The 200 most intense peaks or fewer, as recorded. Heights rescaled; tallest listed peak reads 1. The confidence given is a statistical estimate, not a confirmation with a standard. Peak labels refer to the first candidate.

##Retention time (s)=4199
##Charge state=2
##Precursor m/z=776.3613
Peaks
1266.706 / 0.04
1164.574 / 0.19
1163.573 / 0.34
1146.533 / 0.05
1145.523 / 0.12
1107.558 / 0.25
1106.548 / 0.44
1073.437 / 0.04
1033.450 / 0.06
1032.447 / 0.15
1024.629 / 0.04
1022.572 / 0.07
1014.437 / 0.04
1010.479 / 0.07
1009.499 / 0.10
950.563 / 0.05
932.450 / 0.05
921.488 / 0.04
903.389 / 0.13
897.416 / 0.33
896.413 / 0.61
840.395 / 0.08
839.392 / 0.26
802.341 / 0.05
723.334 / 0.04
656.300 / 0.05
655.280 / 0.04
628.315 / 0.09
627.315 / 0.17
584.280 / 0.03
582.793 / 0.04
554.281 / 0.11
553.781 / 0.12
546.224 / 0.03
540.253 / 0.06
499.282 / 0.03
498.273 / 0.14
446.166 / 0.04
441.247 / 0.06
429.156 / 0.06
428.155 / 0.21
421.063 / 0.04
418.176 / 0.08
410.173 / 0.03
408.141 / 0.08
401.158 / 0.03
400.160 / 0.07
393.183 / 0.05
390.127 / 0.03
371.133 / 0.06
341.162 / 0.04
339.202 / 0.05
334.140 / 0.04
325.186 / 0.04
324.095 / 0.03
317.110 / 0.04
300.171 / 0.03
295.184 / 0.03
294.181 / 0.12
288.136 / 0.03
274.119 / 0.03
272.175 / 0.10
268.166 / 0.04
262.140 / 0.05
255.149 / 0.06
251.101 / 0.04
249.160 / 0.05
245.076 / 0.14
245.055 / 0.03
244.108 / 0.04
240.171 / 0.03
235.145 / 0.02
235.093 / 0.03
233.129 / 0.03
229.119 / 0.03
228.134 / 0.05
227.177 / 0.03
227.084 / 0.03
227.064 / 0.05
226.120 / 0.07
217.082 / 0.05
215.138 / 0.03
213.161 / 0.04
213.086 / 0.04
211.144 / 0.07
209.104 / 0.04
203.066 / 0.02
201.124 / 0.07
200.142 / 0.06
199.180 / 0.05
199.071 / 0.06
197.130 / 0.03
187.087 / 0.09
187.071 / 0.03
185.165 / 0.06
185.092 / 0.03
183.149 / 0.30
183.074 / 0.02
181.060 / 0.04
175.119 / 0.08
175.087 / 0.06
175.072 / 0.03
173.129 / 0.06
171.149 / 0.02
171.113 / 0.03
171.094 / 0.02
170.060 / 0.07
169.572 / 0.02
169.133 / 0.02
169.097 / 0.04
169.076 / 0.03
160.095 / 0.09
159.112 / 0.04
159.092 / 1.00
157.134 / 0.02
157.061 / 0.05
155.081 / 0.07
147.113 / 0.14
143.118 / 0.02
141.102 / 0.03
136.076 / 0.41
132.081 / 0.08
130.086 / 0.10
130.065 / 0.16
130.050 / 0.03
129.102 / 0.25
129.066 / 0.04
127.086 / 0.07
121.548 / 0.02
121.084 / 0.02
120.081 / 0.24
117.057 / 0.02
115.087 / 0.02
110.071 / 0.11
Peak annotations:
120.081 → immonium F
121.084 → immonium F iso1
127.086 → int GP-28
129.102 → y1-18
130.086 → y1-17
143.118 → int IG-28
147.113 → y1
155.081 → int GP
159.092 → immonium W
160.095 → immonium W iso1
171.113 → int IG
175.072 → a2
183.149 → int PI-28
185.092 → int PD-28
187.071 → int EG
203.066 → b2
211.144 → int PI
213.086 → int PD
217.082 → int DE-28
227.064 → int DE-18
244.108 → int WG
245.076 → int DE
268.166 → int GPI
274.119 → int SW
294.181 → y2
295.184 → y2 iso1
325.186 → int GPIG
334.140 → int EGF
341.162 → int WGP
371.133 → b3-18
428.155 → b4-18
429.156 → b4-18 iso1
441.247 → y3
446.166 → b4
498.273 → y4
553.781 → y10^2
554.281 → y10^2 iso1
627.315 → y5
628.315 → y5 iso1
656.300 → b6
839.392 → y7
840.395 → y7 iso1
896.413 → y8
897.416 → y8 iso1
1009.499 → y9
1106.548 → y10
1107.558 → y10 iso1
1163.573 → y11
1164.574 → y11 iso1
What it could be: {"N(deam)SWGPIGPDEGFFK": "98%"}
Monoisotopic mass: 1550.7042 Da; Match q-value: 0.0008; Order not fixed by the main ion series: N1-S2, P8-D9

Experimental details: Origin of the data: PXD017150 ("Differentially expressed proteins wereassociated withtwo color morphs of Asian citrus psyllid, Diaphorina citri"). The sample under study is from Diaphorina citri. The peptides result from digestion with trypsin. Run on Q Exactive.